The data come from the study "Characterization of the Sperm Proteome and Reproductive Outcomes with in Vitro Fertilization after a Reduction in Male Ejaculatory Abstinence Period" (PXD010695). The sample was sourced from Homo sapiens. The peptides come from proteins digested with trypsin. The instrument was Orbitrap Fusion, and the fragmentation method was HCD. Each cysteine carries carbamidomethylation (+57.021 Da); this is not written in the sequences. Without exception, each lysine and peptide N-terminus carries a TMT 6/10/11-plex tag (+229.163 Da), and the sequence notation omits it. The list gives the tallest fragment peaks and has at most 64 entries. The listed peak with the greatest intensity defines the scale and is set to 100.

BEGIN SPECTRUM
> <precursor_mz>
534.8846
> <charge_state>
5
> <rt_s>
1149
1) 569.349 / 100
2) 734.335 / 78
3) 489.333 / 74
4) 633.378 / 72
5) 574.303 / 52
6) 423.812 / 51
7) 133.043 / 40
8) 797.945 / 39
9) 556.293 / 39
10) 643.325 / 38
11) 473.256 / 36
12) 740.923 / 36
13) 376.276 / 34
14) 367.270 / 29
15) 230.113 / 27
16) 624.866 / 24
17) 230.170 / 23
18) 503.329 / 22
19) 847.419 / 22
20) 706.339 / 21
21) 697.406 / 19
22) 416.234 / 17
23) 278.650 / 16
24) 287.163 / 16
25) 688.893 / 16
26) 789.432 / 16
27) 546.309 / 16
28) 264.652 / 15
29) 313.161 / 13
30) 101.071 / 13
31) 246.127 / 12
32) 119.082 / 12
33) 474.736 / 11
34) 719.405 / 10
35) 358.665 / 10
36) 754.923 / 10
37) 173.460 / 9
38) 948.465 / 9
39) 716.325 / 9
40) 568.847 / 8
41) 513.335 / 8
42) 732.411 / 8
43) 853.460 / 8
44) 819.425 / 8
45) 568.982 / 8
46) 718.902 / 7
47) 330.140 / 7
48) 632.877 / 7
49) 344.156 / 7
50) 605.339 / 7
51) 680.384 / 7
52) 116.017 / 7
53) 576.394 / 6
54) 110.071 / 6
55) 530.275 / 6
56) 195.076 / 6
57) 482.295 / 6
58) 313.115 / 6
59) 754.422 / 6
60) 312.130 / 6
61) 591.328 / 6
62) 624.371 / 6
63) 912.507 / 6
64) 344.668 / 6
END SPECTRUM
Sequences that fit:
1) GEGTCITQNSQQCMLKK | 99%
Modifications: only the fixed ones
Matched intensity: 75%
Measured neutral mass: 2669.387 Da
Peak assignments:
Q immonium: 101.071
C(cam) immonium: 133.043
internal TQ: 230.113
tag ion: 230.170
internal QNS-H2O: 312.130
internal QNS: 330.140
internal TQN: 344.156
y2++: 367.270
y1+: 376.276
b2+: 416.234
y3++: 423.812
b3+: 473.256
y4++: 489.333
a4+: 546.309
b4-H2O+: 556.293
y5++: 569.349
b4+: 574.303
y6-NH3++: 624.866
y6++: 633.378
y7-NH3++: 688.893
y7++: 697.406
a5+: 706.339
b5-H2O+: 716.325
y8-NH3++: 732.411
b5+: 734.335
y8++: 740.923
y9-NH3++: 789.432
y9++: 797.945
a6+: 819.425
b6+: 847.419
y10-NH3++: 853.460
b7+: 948.465